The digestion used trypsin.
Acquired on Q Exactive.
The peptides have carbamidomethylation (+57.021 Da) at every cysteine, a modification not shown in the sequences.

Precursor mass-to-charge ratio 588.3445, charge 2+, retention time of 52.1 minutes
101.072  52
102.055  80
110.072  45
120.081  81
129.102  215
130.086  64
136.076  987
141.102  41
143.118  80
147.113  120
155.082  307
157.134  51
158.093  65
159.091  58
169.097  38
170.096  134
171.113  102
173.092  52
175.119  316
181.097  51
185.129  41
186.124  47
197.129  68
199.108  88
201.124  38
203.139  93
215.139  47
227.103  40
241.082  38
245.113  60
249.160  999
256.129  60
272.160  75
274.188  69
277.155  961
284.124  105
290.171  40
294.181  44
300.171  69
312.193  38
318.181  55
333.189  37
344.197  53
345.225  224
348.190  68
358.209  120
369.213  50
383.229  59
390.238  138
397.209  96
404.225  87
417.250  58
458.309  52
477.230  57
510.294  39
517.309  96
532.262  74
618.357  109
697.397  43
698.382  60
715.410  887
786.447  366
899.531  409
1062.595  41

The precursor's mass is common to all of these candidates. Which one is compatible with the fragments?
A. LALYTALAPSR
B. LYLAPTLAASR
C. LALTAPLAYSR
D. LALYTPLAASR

The answer is LYLAPTLAASR, option B.

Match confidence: very high, 99%
Marked peaks:
| m/z | ion |
|---|---|
| 175.119 | y1 |
| 333.189 | y3 |
| 404.225 | y4 |
| 517.309 | y5 |
| 618.357 | y6 |
| 715.410 | y7 |
| 358.209 | y7++ |
| 786.447 | y8 |
| 899.531 | y9 |
| 1062.595 | y10 |
| 277.155 | b2 |
| 390.238 | b3 |
| 158.093 | y1-NH3 |
| 697.397 | y7-H2O |
| 698.382 | y7-NH3 |
| 249.160 | a2 |
| 141.102 | internal AP-CO |
| 157.134 | internal LA-CO |
| 169.097 | internal AP |
| 171.113 | internal PT-CO |
| 181.097 | internal PT-H2O |
| 185.129 | internal LA |
| 197.129 | internal TL-H2O |
| 199.108 | internal PT |
| 215.139 | internal TL |
| 294.181 | internal PTL-H2O |
| 312.193 | internal PTL |
| 348.190 | internal YLA |
| 383.229 | internal LAPT |
| 136.076 | Imm-Y |